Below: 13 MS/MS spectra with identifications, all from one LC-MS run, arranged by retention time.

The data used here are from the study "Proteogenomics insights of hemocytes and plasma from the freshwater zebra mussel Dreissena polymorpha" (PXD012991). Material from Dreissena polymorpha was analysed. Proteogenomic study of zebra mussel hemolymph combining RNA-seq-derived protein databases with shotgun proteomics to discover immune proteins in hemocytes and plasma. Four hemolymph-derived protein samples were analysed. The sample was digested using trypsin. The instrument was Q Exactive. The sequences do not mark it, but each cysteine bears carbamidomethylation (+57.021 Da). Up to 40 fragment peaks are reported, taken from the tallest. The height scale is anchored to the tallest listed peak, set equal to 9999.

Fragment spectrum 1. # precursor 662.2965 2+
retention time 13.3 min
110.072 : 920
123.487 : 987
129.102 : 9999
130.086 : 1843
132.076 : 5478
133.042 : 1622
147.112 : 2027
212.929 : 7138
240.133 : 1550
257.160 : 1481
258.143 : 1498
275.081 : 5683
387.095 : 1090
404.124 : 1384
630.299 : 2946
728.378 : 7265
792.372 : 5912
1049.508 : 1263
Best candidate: NCEKPM(ox)CLQK
Match confidence: very likely
PTMs: oxidation on M6
Precursor mass error: +0.3 ppm
Ion assignments:
ion	m/z
y(1)-H2O	129.102
y(1)-NH3	130.086
imm C(cam)	133.042
y(1)	147.112
y(2)-H2O	257.160
y(2)-NH3	258.143
b(2)	275.081
b(3)-NH3	387.095
b(3)	404.124
p-CH4SO^2	630.299
y(6)-CH4SO	728.378
y(6)	792.372
y(8)	1049.508

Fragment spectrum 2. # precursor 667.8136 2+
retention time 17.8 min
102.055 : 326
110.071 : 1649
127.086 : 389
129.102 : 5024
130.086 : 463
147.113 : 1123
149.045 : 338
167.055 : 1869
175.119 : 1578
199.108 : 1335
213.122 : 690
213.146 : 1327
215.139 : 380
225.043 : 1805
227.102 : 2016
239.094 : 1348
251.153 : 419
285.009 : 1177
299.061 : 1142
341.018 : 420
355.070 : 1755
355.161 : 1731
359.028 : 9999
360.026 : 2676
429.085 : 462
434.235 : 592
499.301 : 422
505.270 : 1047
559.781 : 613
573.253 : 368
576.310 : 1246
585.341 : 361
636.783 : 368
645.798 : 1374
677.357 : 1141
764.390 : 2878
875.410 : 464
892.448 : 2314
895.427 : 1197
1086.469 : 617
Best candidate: ESPEQSTAATASR
Match confidence: near certain
PTMs: none
Precursor mass error: +1.2 ppm
Ion assignments:
ion	m/z
a(1)	102.055
y(1)	175.119
PEQ internal	355.161
y(4)	434.235
y(5)	505.270
y(11)^2	559.781
y(6)	576.310
y(7)	677.357
y(8)	764.390
y(9)	892.448

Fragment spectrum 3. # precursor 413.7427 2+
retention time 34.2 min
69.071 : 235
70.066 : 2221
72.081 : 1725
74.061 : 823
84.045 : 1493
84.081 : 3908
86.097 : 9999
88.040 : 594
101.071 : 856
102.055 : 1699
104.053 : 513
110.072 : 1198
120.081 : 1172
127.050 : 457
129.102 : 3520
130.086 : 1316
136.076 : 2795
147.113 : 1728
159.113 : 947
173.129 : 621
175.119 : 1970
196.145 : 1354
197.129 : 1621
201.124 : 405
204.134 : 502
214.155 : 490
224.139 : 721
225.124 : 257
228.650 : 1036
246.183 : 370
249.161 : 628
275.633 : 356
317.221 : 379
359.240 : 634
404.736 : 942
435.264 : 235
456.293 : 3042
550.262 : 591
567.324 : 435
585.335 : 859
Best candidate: QLEPALR
Match confidence: very likely
PTMs: none
Precursor mass error: -0.0 ppm
Ion assignments:
ion	m/z
imm P	70.066
imm E-H2O	84.045
imm L/I	86.097
a(1)	101.071
imm E	102.055
y(1)	175.119
a(2)	214.155
b(2)-H2O	224.139
b(2)-NH3	225.124
y(4)^2	228.650
y(3)	359.240
p-H2O^2	404.736
y(4)	456.293
y(5)-H2O	567.324
y(5)	585.335

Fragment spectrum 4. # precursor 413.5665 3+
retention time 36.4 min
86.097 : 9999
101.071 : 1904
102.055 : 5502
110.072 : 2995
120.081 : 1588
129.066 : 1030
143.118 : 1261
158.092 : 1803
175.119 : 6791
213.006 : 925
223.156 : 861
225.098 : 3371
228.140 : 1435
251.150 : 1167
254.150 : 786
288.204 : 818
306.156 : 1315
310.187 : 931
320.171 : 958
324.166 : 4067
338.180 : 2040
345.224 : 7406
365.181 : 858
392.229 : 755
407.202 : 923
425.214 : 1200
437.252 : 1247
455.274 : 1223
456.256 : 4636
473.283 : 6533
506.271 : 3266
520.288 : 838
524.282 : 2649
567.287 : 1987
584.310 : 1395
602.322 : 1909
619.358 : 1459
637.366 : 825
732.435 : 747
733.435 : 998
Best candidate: VSHISLEQGIR
Match confidence: near certain
PTMs: none
Precursor mass error: -0.2 ppm
Ion assignments:
ion	m/z
imm L/I	86.097
imm Q	101.071
imm E	102.055
imm H	110.072
y(1)-NH3	158.092
y(1)	175.119
HI-CO internal	223.156
SH internal	225.098
HI internal	251.150
y(2)	288.204
b(3)-H2O	306.156
SHI-H2O internal	320.171
b(3)	324.166
SHI internal	338.180
y(3)	345.224
SHIS internal	425.214
b(4)	437.252
y(4)-H2O	455.274
y(4)-NH3	456.256
y(4)	473.283
b(5)-H2O	506.271
b(5)	524.282
y(5)-H2O	584.310
y(5)	602.322
b(6)-H2O	619.358
b(6)	637.366

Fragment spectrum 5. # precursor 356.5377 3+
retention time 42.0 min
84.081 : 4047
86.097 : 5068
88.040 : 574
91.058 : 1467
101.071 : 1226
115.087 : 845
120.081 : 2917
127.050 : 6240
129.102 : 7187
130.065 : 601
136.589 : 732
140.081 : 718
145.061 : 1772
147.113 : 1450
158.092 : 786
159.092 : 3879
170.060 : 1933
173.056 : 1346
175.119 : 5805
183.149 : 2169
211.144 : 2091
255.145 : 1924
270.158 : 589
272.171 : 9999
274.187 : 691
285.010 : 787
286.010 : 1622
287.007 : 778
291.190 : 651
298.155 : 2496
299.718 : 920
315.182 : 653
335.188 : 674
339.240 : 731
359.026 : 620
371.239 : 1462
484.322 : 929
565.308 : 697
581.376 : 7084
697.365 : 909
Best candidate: SHYVPVLPR
Match confidence: very likely
PTMs: none
Precursor mass error: -1.0 ppm
Ion assignments:
ion	m/z
imm L/I	86.097
y(2)^2	136.589
y(1)-NH3	158.092
y(1)	175.119
y(2)-NH3	255.145
y(2)	272.171
y(5)^2	291.190
y(4)	484.322
y(5)	581.376

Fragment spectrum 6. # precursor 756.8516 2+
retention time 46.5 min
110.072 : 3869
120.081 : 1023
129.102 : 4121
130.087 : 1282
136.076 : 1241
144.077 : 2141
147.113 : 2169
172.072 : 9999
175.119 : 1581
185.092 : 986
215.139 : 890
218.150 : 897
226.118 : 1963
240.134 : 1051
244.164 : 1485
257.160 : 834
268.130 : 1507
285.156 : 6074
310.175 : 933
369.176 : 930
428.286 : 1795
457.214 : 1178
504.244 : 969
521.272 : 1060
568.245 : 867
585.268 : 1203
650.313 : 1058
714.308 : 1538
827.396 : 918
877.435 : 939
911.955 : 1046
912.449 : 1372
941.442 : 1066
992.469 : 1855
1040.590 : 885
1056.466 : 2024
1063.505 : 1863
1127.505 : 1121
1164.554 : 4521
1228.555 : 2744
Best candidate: NGITADNLEQM(ox)YK
Match confidence: near certain
PTMs: oxidation on M11
Precursor mass error: -2.6 ppm
Ion assignments:
ion	m/z
y(1)-H2O	129.102
y(1)-NH3	130.087
imm Y	136.076
a(2)	144.077
y(1)	147.113
b(2)	172.072
IT internal	215.139
a(3)	257.160
b(3)-NH3	268.130
b(3)	285.156
y(2)	310.175
b(4)-NH3	369.176
y(3)	457.214
y(4)-CH4SO	521.272
y(4)-NH3	568.245
y(4)	585.268
y(5)-CH4SO	650.313
y(5)	714.308
y(6)	827.396
y(7)-CH4SO	877.435
y(7)	941.442
y(8)-CH4SO	992.469
y(8)	1056.466
y(9)-CH4SO	1063.505
y(9)	1127.505
y(10)-CH4SO	1164.554
y(10)	1228.555

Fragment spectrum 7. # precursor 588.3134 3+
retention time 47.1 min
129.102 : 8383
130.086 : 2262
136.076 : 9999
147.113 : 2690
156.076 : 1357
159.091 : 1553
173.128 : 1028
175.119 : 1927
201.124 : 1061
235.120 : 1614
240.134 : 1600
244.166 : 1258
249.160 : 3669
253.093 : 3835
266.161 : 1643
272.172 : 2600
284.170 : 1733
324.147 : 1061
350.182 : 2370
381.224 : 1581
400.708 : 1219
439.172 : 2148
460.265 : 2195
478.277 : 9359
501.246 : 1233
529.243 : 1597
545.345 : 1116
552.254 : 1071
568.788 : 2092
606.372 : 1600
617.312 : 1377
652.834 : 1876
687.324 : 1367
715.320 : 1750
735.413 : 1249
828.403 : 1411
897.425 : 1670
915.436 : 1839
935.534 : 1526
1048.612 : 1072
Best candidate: YLDHWLSLEKPPHK
Match confidence: near certain
PTMs: none
Precursor mass error: -1.1 ppm
Ion assignments:
ion	m/z
y(1)-H2O	129.102
y(1)-NH3	130.086
imm Y	136.076
y(1)	147.113
imm W	159.091
LS-CO internal	173.128
LS internal	201.124
PH internal	235.120
a(2)	249.160
DH internal	253.093
y(2)-H2O	266.161
y(2)	284.170
HW internal	324.147
y(3)	381.224
DHW internal	439.172
y(4)-H2O	460.265
y(4)	478.277
a(4)	501.246
b(4)	529.243
LDHW internal	552.254
y(5)	606.372
a(5)	687.324
b(5)	715.320
y(6)	735.413
b(6)	828.403
b(7)-H2O	897.425
b(7)	915.436
y(8)	935.534
y(9)	1048.612

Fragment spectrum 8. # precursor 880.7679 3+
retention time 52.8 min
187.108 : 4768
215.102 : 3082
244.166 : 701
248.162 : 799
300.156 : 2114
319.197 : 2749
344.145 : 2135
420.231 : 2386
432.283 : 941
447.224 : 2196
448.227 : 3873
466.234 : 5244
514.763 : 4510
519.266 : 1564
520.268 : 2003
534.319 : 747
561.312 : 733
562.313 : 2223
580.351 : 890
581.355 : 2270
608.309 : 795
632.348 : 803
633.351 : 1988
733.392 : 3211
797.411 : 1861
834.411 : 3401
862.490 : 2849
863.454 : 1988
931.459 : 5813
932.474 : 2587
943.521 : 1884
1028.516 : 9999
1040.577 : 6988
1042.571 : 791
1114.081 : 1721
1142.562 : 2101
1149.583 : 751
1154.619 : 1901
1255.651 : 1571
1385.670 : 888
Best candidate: DVEAGDQGDKLKELNPPPEFQASR
Match confidence: very likely
PTMs: none
Precursor mass error: -0.3 ppm
Ion assignments:
ion	m/z
a(2)	187.108
b(2)	215.102
VEA internal	300.156
b(3)	344.145
y(8)^2	466.234
y(9)^2	514.763
y(5)	608.309
y(7)	834.411
y(8)	931.459
y(9)	1028.516
y(10)	1142.562
y(11)	1255.651
b(13)	1385.670

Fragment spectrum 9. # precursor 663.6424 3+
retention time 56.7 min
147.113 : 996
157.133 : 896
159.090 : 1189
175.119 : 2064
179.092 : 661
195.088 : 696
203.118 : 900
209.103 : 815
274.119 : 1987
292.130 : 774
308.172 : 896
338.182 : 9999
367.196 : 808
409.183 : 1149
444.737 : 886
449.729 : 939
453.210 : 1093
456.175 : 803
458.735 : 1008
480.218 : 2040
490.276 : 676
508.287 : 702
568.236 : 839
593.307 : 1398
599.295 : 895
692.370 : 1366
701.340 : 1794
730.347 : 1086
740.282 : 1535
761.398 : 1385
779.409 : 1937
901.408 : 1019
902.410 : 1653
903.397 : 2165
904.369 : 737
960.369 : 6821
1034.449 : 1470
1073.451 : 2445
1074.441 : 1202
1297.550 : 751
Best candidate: DGVHALVSHLGYGDDDYR
Match confidence: near certain
PTMs: none
Precursor mass error: +1.5 ppm
Ion assignments:
ion	m/z
y(1)	175.119
HA internal	209.103
VHA internal	308.172
y(2)	338.182
b(4)	409.183
b(9)-H2O^2	449.729
y(3)	453.210
b(9)^2	458.735
b(5)	480.218
y(4)	568.236
b(6)	593.307
b(7)	692.370
y(6)	740.282
b(8)-H2O	761.398
b(8)	779.409
y(8)	960.369
y(9)	1073.451
y(11)	1297.550

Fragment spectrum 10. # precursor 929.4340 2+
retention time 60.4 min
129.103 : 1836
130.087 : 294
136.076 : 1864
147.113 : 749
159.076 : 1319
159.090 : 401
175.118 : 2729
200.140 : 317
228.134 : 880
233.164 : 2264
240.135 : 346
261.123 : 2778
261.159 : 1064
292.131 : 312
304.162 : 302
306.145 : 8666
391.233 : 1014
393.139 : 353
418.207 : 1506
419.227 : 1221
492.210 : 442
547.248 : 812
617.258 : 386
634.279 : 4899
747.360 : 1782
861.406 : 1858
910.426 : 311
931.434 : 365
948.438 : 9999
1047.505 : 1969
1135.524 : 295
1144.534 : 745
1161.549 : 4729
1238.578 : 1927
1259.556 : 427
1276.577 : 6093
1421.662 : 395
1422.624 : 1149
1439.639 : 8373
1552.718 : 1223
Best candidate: SAFIYDNVSNISENER
Match confidence: near certain
PTMs: none
Precursor mass error: -0.3 ppm
Ion assignments:
ion	m/z
imm Y	136.076
b(2)	159.076
y(1)	175.118
NI-CO internal	200.140
NI internal	228.134
FI-CO internal	233.164
FI internal	261.159
y(2)	304.162
b(3)	306.145
a(4)	391.233
YDN internal	393.139
y(3)	418.207
b(4)	419.227
YDNV internal	492.210
y(4)	547.248
y(5)-NH3	617.258
y(5)	634.279
y(6)	747.360
y(7)	861.406
b(8)	910.426
y(8)	948.438
y(9)	1047.505
y(10)	1161.549
y(11)-NH3	1259.556
y(11)	1276.577
y(12)-NH3	1422.624
y(12)	1439.639
y(13)	1552.718

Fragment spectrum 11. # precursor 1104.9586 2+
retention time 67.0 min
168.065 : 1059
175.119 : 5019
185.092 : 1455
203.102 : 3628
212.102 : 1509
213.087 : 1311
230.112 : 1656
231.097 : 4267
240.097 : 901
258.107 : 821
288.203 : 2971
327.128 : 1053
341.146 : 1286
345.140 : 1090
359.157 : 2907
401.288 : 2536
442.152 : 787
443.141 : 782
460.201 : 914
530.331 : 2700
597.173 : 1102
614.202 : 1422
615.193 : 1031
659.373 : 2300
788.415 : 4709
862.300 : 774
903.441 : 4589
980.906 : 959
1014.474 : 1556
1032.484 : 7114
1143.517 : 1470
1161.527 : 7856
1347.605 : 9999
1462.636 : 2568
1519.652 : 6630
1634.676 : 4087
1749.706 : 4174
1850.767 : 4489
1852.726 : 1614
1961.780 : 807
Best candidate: TEQTDDGDWEEDEEEIIR
Match confidence: near certain
PTMs: none
Precursor mass error: +2.2 ppm
Ion assignments:
ion	m/z
y(1)	175.119
a(2)	203.102
QT-H2O internal	212.102
b(2)-H2O	213.087
QT internal	230.112
b(2)	231.097
EQ-H2O internal	240.097
EQ internal	258.107
y(2)	288.203
QTD-H2O internal	327.128
b(3)-H2O	341.146
QTD internal	345.140
b(3)	359.157
y(3)	401.288
b(4)	460.201
y(4)	530.331
y(5)	659.373
y(6)	788.415
b(8)	862.300
y(7)	903.441
y(16)-H2O^2	980.906
y(8)-H2O	1014.474
y(8)	1032.484
y(9)-H2O	1143.517
y(9)	1161.527
y(10)	1347.605
y(11)	1462.636
y(12)	1519.652
y(13)	1634.676
y(14)	1749.706
y(15)	1850.767
y(16)-NH3	1961.780

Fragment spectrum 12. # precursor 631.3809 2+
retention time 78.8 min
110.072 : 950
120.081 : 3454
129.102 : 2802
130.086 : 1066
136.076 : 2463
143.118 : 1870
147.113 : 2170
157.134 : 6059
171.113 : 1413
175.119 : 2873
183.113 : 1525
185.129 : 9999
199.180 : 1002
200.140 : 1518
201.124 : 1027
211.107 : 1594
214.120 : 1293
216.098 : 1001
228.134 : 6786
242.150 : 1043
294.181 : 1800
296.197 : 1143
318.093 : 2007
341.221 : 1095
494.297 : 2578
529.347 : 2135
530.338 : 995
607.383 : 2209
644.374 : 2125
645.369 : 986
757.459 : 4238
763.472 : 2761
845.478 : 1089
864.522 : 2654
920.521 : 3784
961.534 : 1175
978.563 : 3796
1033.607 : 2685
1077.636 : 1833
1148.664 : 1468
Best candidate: IAVNTGVLSLFK
Match confidence: near certain
PTMs: none
Precursor mass error: +2.4 ppm
Ion assignments:
ion	m/z
imm F	120.081
y(1)-H2O	129.102
y(1)-NH3	130.086
AV-CO internal	143.118
y(1)	147.113
a(2)	157.134
AV internal	171.113
LS-H2O internal	183.113
b(2)	185.129
LS internal	201.124
VN internal	214.120
NT internal	216.098
y(2)	294.181
y(4)	494.297
y(5)	607.383
y(7)	763.472
y(8)	864.522
y(9)-NH3	961.534
y(9)	978.563
y(10)	1077.636
y(11)	1148.664

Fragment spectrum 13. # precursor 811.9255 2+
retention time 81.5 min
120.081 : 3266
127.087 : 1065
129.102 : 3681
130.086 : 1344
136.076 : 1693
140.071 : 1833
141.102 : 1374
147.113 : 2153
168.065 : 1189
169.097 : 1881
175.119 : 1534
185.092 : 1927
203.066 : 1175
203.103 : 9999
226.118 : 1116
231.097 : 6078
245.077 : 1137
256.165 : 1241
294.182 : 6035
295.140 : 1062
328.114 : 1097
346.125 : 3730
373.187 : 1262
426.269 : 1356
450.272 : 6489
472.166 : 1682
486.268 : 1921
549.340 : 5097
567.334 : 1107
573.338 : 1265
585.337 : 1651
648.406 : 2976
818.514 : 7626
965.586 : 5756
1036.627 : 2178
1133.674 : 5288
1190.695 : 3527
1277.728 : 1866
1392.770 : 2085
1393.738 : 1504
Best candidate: TEDSGPAFGLVVGVFK
Match confidence: near certain
PTMs: none
Precursor mass error: +0.8 ppm
Ion assignments:
ion	m/z
imm F	120.081
y(1)-H2O	129.102
y(1)-NH3	130.086
PA-CO internal	141.102
y(1)	147.113
PA internal	169.097
DS internal	203.066
a(2)	203.103
GPA internal	226.118
b(2)	231.097
ED internal	245.077
VVG internal	256.165
y(2)	294.182
b(3)-H2O	328.114
b(3)	346.125
GPAF internal	373.187
y(4)	450.272
b(5)-H2O	472.166
y(5)	549.340
PAFGLV internal	585.337
y(6)	648.406
y(8)	818.514
y(9)	965.586
y(10)	1036.627
y(11)	1133.674
y(12)	1190.695
y(13)	1277.728